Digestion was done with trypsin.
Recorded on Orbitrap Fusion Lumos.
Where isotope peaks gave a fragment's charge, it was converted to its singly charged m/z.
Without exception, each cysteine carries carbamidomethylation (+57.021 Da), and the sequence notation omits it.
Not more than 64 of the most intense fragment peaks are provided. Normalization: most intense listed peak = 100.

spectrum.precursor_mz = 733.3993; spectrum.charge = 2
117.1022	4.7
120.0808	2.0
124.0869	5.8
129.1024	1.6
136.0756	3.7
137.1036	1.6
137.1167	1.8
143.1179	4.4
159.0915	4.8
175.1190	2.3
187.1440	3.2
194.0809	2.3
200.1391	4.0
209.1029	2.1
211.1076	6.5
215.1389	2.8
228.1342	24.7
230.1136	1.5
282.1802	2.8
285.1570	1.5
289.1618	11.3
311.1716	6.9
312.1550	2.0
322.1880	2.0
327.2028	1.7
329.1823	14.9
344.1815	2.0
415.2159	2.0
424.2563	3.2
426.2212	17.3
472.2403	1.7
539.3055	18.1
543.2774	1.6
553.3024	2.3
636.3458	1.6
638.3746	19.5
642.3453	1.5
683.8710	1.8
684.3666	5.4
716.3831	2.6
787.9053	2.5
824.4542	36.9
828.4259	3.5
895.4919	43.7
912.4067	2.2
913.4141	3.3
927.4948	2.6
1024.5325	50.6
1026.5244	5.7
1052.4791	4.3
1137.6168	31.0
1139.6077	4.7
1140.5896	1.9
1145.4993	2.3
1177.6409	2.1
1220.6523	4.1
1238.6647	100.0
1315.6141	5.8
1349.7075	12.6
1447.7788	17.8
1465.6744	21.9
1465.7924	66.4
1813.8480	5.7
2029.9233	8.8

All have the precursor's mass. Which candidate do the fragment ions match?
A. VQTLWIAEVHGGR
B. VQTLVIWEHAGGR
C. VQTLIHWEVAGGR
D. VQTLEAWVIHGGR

Candidate D. Count of matched b and y ions: 10 for A, 9 for B, 9 for C and 17 for D.

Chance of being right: 0.99
Fragment matches:
- 175.12: y1
- 289.16: y3
- 426.22: y4
- 539.31: y5
- 638.37: y6
- 824.45: y7
- 895.49: y8
- 1024.53: y9
- 1137.62: y10
- 1238.66: y11
- 683.87: y12(2+)
- 228.13: b2
- 329.18: b3
- 642.35: b6
- 828.43: b7
- 927.49: b8
- 1177.64: b10
- 1220.65: y11-H2O
- 1349.71: y12-NH3
- 211.11: b2-NH3
- 311.17: b3-H2O
- 312.16: b3-NH3
- 424.26: b4-H2O
- 553.30: b5-H2O
- 200.14: a2
- 1465.79: p
- 187.14: internal TL-CO
- 215.14: internal TL
- 230.11: internal QT
- 344.18: internal TLE
- 415.22: internal TLEA
- 472.24: internal QTLE
- 159.09: Imm-W